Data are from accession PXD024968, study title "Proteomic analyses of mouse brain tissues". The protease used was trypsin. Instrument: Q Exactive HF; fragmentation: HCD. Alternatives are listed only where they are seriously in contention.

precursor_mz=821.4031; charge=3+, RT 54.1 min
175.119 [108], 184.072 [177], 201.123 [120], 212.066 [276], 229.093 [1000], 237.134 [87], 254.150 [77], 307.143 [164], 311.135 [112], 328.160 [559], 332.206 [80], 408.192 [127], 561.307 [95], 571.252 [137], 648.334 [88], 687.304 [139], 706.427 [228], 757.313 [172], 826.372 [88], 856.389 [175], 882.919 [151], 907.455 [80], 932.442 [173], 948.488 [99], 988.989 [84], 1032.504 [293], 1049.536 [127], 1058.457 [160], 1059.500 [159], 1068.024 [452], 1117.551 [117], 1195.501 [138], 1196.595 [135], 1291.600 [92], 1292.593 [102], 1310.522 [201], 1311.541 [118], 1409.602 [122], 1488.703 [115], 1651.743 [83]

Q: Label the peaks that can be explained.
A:
* 307.143 = y2 +C(+57.02)K
* 408.192 = y3 +T
* 571.252 = y4 +Y
* 757.313 = y6 +GE
* 856.389 = y7 +V
* 1058.457 = y9 +SD
* 1195.501 = y10 +H
* 1310.522 = y11 +D
* 1409.602 = y12 +V
* 1651.743 = y14 +NK
* 826.372 = y14²⁺
* 882.919 = y15²⁺ +I
* 932.442 = y16²⁺ +V
* 988.989 = y17²⁺ +L
* 1032.504 = y18²⁺ +S
* 1068.024 = y19²⁺ +A
* 1117.551 = y20²⁺ +V
* 229.093 = b2 +NN
* 328.160 = b3 +V
* 1059.500 = y19-NH3²⁺
* 212.066 = b2-NH3
* 311.135 = b3-NH3
* 201.123 = int SL

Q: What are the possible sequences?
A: NNVASLVINKVDHSDVGEYTC(+57.02)K (99%)

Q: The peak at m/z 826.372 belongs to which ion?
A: m/z 826.372 represents y14²⁺, namely the last 14 residues (NKVDHSDVGEYTCK), charge 2+.

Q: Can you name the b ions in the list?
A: b2 and b3.

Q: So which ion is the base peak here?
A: m/z 229.093 corresponds to b2, i.e. the first 2 residues (NN), charge 1+.

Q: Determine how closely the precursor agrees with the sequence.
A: Error in ppm: -1.3 (calculated m/z 821.4042).